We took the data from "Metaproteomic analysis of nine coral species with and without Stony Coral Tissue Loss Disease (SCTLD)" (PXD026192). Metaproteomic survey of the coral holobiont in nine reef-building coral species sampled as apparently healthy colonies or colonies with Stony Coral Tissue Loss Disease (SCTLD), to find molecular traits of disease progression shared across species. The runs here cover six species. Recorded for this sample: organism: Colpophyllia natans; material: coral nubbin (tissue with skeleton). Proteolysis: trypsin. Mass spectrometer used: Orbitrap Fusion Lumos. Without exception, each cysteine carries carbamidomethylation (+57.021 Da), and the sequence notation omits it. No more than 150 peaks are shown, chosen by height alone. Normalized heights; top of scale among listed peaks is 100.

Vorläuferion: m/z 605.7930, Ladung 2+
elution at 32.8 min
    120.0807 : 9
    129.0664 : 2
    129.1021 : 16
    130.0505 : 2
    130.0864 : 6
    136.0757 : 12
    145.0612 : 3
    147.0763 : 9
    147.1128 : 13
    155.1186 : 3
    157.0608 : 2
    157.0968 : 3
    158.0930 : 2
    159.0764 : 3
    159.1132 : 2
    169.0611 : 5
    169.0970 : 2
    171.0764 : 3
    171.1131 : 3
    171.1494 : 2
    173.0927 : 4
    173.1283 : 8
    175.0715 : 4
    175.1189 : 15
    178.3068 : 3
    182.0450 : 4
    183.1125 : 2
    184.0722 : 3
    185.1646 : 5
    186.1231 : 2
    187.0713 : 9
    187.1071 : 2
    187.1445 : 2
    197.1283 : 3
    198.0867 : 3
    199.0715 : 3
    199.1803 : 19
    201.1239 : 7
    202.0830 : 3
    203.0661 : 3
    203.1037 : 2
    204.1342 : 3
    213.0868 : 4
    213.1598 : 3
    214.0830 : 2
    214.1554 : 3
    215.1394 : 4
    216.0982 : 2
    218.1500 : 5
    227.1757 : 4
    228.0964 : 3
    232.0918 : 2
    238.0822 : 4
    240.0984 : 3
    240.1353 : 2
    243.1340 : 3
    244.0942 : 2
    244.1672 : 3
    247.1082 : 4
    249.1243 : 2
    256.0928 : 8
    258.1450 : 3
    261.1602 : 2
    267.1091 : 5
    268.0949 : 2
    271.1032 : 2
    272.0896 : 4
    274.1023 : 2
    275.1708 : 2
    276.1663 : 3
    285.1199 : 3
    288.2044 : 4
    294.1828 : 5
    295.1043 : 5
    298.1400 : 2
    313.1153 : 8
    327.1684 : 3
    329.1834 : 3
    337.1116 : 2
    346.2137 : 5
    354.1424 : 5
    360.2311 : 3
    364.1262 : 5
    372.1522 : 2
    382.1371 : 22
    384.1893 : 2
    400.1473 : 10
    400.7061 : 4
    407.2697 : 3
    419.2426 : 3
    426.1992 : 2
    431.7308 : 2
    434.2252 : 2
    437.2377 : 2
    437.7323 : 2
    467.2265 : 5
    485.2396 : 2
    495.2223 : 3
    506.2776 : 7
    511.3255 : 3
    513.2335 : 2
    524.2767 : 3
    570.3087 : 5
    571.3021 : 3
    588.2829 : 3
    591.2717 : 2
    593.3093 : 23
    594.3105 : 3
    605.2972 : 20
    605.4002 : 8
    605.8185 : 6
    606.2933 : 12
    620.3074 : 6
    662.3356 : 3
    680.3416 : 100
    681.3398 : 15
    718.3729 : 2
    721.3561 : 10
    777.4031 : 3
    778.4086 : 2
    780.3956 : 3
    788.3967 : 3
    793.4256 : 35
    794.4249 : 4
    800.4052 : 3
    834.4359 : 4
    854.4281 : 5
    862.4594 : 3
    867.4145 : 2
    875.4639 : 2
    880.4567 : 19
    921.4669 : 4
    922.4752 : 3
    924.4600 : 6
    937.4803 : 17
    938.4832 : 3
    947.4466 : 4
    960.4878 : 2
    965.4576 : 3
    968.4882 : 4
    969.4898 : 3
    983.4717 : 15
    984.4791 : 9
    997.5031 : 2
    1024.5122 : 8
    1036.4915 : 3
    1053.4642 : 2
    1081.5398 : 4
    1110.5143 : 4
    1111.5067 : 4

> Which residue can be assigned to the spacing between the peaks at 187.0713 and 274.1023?
The spacing of 87.0310 matches serine (S), whose residue mass is 87.0320.

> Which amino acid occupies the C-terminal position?
R, arginine.

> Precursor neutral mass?
Neutral mass = 2 × (m/z − 1.00728) = 1209.571 Da.

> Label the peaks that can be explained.
GS internal	145.0612
SS-CO internal	147.0763
SS-H2O internal	157.0608
y1-NH3	158.0930
a2	159.0764
b2-H2O	169.0611
SI-CO internal	173.1283
SS internal	175.0715
y1	175.1189
SI-H2O internal	183.1125
GSG-H2O internal	184.0722
b2	187.0713
SI internal	201.1239
GSG internal	202.0830
SGS-H2O internal	214.0830
SGS internal	232.0918
GSI-H2O internal	240.1353
b3-H2O	256.0928
GSI internal	258.1450
b3	274.1023
y2	288.2044
b4-H2O	313.1153
b5-H2O	400.1473
y3	419.2426
y8-H2O++	431.7308
y4	506.2776
b6-H2O	513.2335
y5	593.3093
y5 iso1	594.3105
y6-H2O	662.3356
y6	680.3416
y6 iso1	681.3398
y7	793.4256
y7 iso1	794.4249
y8	880.4567
y9	937.4803
y9 iso1	938.4832
y10	1024.5122
y11	1081.5398

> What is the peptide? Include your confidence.
EGSGSISSSMLR, probability 99%

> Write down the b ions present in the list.
b2 and b3.